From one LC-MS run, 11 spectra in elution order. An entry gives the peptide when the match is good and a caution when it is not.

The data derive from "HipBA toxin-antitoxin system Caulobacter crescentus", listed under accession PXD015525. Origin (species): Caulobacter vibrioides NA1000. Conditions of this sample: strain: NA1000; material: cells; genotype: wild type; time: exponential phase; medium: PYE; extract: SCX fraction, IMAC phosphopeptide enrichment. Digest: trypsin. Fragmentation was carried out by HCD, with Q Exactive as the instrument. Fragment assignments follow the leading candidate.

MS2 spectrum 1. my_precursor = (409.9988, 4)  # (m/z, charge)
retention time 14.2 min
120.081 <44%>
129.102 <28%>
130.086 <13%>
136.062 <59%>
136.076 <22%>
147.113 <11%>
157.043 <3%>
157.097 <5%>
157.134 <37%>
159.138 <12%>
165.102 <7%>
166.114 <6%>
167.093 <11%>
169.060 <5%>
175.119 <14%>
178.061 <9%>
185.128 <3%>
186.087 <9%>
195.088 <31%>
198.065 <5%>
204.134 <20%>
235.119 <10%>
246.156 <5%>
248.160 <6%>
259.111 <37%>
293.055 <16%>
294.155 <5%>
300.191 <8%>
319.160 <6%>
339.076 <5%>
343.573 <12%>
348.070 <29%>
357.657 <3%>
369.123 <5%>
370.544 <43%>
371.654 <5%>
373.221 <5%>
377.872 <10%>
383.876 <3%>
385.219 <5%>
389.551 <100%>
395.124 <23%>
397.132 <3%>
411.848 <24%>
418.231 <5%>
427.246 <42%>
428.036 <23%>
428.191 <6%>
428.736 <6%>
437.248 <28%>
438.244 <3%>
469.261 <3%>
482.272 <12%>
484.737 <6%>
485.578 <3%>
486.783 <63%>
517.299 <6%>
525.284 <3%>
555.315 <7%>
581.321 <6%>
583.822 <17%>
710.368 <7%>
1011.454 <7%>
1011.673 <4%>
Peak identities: none made
ID: unassigned

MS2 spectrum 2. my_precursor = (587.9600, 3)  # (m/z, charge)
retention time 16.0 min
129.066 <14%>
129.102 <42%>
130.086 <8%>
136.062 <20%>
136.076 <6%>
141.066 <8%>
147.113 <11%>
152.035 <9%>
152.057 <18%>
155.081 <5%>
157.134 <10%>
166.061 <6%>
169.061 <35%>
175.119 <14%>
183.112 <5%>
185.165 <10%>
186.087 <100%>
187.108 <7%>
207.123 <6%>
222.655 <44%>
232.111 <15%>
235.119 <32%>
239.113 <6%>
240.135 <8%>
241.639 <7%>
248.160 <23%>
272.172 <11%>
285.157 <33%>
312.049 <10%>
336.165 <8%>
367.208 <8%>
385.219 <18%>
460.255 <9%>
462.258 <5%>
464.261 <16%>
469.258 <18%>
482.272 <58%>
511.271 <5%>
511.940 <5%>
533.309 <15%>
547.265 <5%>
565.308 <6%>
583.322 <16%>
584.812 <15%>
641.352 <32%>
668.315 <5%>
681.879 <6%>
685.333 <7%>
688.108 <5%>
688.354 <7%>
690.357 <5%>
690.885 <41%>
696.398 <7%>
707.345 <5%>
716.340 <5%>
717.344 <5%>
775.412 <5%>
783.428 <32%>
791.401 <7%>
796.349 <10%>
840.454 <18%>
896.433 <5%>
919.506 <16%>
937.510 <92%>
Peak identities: none made
ID: unknown

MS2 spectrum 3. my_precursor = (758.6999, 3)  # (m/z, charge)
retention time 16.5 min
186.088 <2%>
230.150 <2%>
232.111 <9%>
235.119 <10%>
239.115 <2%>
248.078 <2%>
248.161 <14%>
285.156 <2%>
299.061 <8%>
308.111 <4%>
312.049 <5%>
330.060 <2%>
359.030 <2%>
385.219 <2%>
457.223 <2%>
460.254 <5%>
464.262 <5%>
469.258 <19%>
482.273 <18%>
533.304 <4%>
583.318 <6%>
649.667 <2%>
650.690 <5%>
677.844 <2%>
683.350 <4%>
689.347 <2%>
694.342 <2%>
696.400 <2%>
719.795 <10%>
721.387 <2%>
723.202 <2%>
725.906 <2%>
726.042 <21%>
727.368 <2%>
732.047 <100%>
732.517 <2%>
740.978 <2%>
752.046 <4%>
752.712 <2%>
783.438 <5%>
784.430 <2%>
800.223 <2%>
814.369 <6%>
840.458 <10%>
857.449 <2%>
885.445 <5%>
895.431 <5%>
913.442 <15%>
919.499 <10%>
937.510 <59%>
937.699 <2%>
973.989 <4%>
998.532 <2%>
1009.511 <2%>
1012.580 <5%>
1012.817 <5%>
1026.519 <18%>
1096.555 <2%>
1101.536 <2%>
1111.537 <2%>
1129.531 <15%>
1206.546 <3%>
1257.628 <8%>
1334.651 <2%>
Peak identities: 248.161 y2, 385.219 y3, 482.273 y4, 583.318 y5, 696.400 y6, 814.369 b7, 913.442 b8, 457.223 b8++, 1026.519 b9, 1129.531 b10, 1257.628 b11, 677.844 b12++, 230.150 y2-H2O, 464.262 y4-H2O, 919.499 y9-H3PO4, 460.254 y9-H3PO4++, 895.431 b8-H2O, 885.445 a8, 998.532 a9, 1101.536 a10, 726.042 p-H3PO4+++, 285.156 internal GQV
ID: EDVERGQVLCKPGS[Phospho]ITPHTK
Chance of being right: 0.95

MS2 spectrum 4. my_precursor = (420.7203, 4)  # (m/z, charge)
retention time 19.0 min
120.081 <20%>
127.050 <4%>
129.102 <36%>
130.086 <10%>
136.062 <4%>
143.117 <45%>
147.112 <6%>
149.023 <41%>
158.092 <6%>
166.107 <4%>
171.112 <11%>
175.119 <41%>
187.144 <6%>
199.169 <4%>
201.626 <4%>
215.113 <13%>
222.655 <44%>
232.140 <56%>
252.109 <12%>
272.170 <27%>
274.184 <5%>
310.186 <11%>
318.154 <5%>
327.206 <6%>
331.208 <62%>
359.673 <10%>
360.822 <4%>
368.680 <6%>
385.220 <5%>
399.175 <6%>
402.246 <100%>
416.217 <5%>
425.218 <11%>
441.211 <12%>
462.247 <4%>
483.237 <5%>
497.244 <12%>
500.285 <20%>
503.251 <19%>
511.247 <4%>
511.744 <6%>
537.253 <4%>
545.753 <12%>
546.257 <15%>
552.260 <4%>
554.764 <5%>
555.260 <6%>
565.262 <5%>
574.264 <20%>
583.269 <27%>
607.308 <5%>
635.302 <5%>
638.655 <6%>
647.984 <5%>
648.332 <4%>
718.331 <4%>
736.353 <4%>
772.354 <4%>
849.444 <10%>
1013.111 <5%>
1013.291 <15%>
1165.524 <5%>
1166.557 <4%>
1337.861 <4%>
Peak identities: 175.119 y1, 274.184 y2, 331.208 y3, 166.107 y3++, 402.246 y4, 201.626 y4++, 1165.524 b10, 583.269 b10++, 158.092 y1-NH3, 385.220 y4-NH3, 127.050 b2-H2O, 574.264 b10-H2O++, 416.217 p-H2O++++, 120.081 Imm-F
ID: SGARRTMFEELAGVR
Chance of being right: 0.85
Next best: something unlisted 0.15

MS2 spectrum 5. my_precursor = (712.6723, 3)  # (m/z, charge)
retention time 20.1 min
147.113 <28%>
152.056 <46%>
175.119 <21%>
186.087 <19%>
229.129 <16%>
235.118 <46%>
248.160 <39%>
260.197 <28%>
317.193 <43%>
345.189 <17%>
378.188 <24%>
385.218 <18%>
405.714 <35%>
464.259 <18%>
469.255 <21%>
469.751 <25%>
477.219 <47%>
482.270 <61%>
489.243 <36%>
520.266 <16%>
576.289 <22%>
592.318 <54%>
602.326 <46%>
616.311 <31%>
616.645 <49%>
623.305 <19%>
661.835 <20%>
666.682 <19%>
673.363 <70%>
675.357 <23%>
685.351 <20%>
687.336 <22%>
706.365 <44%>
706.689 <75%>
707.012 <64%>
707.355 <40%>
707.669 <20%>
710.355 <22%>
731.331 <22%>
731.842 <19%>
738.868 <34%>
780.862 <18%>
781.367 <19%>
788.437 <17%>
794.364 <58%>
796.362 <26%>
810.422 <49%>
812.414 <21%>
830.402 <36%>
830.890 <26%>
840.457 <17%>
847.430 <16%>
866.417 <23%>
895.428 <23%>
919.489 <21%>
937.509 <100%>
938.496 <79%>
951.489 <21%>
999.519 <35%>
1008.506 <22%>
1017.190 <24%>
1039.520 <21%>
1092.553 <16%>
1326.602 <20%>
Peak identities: none made
ID: none found

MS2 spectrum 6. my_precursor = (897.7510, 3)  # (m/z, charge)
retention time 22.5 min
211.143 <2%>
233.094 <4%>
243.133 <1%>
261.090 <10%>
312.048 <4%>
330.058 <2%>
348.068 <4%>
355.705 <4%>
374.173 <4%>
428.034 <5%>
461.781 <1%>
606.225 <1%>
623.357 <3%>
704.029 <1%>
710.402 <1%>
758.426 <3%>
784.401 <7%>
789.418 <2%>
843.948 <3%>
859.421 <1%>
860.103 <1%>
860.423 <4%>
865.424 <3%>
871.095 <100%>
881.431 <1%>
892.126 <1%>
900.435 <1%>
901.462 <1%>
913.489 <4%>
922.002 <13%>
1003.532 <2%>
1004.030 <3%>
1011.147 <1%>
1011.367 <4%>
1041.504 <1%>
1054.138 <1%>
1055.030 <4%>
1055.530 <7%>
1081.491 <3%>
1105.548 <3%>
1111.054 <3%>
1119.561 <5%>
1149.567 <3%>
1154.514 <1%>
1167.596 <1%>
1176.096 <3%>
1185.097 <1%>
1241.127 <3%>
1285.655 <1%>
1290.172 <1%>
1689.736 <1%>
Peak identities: 710.402 y6, 355.705 y6++, 461.781 y8++, 623.357 y11++, 758.426 y13++, 922.002 y16++, 261.090 b2, 374.173 b3, 606.225 b5, 913.489 y16-NH3++, 233.094 a2
ID: MELECY[Phospho]PTENRPPEIVPGRPQR
Chance of being right: 0.90

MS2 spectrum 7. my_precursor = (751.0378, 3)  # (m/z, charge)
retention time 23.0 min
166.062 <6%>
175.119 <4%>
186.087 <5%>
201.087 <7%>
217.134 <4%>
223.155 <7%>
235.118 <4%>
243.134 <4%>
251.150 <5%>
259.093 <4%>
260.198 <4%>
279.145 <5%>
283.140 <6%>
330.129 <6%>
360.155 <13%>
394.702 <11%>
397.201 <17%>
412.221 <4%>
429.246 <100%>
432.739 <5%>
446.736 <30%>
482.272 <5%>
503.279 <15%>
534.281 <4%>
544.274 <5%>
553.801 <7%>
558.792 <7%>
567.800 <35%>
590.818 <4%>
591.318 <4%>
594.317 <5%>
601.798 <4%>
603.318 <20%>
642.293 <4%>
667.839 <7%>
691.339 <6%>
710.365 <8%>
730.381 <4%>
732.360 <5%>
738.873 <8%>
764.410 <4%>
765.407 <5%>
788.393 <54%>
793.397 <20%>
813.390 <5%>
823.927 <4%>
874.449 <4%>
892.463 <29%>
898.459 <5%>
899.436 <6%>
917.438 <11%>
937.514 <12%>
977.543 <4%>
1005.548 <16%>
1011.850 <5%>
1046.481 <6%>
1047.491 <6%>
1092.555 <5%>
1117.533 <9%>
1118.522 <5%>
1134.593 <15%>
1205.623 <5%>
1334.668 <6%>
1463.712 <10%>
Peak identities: none made
ID: none found

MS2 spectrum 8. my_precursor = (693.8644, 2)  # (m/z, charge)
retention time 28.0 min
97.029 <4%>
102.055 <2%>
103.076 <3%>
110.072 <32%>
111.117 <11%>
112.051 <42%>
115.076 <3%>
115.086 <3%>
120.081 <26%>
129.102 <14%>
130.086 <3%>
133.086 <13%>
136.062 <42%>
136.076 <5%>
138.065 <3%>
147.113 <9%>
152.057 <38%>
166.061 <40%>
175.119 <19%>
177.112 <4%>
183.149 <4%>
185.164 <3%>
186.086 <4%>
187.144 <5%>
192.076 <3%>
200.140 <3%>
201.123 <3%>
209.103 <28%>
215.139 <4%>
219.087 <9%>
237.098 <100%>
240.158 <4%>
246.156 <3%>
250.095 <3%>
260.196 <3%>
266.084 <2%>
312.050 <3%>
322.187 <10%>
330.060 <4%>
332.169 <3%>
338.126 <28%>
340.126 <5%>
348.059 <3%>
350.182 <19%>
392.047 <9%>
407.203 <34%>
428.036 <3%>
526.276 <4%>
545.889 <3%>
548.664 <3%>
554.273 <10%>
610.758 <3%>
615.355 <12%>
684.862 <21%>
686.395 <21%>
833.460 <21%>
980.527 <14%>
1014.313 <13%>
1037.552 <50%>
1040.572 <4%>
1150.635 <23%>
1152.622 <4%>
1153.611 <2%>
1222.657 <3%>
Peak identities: none made
ID: no reliable match

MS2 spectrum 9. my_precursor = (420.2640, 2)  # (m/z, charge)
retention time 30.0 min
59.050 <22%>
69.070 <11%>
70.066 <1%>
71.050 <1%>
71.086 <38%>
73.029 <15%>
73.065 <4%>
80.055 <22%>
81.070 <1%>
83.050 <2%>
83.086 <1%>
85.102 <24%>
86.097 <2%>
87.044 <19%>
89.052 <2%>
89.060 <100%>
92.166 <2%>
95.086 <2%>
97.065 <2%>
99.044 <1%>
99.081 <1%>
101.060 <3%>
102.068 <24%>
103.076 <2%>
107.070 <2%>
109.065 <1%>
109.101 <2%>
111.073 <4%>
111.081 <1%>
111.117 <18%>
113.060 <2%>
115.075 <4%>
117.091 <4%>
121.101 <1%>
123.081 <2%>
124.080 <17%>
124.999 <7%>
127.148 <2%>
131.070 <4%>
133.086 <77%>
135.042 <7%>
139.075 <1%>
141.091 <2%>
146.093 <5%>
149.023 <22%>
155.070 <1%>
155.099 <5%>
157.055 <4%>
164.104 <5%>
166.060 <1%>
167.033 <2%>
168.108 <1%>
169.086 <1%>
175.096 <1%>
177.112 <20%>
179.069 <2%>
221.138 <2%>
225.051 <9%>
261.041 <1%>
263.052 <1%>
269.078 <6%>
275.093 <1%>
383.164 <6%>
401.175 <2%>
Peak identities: none made
ID: not identified

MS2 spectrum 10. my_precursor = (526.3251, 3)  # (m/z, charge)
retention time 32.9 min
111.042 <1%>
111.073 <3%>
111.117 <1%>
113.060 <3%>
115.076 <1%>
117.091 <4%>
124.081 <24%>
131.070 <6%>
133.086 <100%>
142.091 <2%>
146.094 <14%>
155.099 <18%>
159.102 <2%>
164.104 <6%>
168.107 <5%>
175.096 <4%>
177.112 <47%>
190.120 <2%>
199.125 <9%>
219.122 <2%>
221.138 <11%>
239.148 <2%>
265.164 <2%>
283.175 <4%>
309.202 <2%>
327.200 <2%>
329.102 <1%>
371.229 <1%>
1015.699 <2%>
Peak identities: none made
ID: IAPAAPKALQRTLAR
Chance of being right: 0.40
Next best: something unlisted 0.60

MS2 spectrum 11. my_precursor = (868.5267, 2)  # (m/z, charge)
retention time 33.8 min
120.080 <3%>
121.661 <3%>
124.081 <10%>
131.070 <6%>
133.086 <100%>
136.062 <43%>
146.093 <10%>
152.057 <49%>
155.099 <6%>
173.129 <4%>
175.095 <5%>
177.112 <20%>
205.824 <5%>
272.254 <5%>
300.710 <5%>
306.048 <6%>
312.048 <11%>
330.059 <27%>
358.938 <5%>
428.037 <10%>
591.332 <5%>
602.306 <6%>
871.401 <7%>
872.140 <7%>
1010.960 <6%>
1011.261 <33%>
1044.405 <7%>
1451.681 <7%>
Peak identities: none made
ID: no reliable match